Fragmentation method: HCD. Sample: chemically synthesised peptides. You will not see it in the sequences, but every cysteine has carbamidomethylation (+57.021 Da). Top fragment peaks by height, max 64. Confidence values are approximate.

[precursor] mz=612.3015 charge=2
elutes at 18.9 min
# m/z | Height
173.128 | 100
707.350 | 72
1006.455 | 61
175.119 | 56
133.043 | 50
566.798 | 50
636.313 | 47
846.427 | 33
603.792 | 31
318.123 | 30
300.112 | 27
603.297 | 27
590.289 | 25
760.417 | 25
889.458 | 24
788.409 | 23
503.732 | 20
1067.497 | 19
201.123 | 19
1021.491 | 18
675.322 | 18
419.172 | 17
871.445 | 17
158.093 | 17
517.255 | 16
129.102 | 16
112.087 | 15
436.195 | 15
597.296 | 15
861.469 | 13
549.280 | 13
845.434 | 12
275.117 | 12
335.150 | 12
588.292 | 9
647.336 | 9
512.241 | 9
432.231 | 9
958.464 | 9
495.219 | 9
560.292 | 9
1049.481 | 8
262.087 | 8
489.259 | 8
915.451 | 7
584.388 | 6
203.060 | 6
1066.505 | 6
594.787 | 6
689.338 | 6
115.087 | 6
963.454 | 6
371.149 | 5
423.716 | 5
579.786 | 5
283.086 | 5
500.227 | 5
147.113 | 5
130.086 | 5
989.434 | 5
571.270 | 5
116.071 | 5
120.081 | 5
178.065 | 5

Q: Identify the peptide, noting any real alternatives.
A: SLCRASLTCR
Probability correct: 0.99
Also possible: none in contention

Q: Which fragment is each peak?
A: 112.087 [R-17 immonium] | 133.043 [C(cam) immonium] | 158.093 [y1-17] | 173.128 [a2] | 175.119 [y1] | 201.123 [b2] | 262.087 [int. TC] | 318.123 [y2-17] | 335.150 [y2] | 419.172 [y3-17] | 423.716 [y7-17^2] | 432.231 [y7^2] | 436.195 [y3] | 489.259 [a4] | 500.227 [b4-17] | 503.732 [y8-17^2] | 512.241 [y8^2] | 517.255 [b4] | 549.280 [y4] | 571.270 [b5-17] | 588.292 [b5] | 603.297 [parent-18^2] | 603.792 [parent-17^2] | 636.313 [y5] | 675.322 [b6] | 689.338 [y6-18] | 707.350 [y6] | 760.417 [a7] | 788.409 [b7] | 845.434 [y7-18] | 846.427 [y7-17] | 871.445 [b8-18] | 889.458 [b8] | 1006.455 [y8-17] | 1021.491 [a9] | 1049.481 [b9]

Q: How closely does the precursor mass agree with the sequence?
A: theoretical_mz=612.3028; error=-2.1 ppm.

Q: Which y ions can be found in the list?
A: y1, y2, y3, y4, y5, y6, y7 and y8.